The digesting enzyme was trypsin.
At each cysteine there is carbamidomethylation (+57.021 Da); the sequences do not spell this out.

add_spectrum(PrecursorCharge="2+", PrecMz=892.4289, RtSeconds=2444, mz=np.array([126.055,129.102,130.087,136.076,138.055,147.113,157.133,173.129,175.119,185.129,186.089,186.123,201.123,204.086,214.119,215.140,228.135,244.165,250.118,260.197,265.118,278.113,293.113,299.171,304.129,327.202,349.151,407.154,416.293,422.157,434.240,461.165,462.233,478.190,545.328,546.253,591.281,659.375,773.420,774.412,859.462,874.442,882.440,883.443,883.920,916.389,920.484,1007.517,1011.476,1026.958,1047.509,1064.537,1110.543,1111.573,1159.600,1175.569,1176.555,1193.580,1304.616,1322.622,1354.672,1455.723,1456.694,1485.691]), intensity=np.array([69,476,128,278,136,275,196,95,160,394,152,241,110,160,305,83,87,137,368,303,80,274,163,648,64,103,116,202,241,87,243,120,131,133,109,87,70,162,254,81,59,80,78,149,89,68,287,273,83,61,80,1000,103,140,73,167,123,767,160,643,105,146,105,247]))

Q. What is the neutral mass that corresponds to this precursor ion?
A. Using (m/z − 1.00728) × 2, the mass is 1782.843 Da.

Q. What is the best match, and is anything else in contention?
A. IANYEEGSFNNEGVLK
Est. probability: 99%

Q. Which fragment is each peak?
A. 129.102 (y1-H2O); 130.087 (y1-NH3); 136.076 (immonium Y); 147.113 (y1); 157.133 (a2); 185.129 (b2); 186.089 (int AN); 250.118 (int NY-CO); 260.197 (y2); 265.118 (int YE-CO); 278.113 (int NY); 293.113 (int YE); 299.171 (b3); 349.151 (int ANY); 407.154 (int NYE); 422.157 (int YEE); 434.240 (a4); 462.233 (b4); 478.190 (int ANYE); 545.328 (y5); 591.281 (b5); 659.375 (y6); 773.420 (y7); 883.920 (p-NH3++); 920.484 (y8); 1007.517 (y9); 1047.509 (y10-NH3); 1064.537 (y10); 1175.569 (y11-H2O); 1176.555 (y11-NH3); 1193.580 (y11); 1304.616 (y12-H2O); 1322.622 (y12); 1485.691 (y13)

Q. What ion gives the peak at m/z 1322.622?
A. The annotation at m/z 1322.622 is y12, which stands for the last 12 residues (EEGSFNNEGVLK), charge 1+.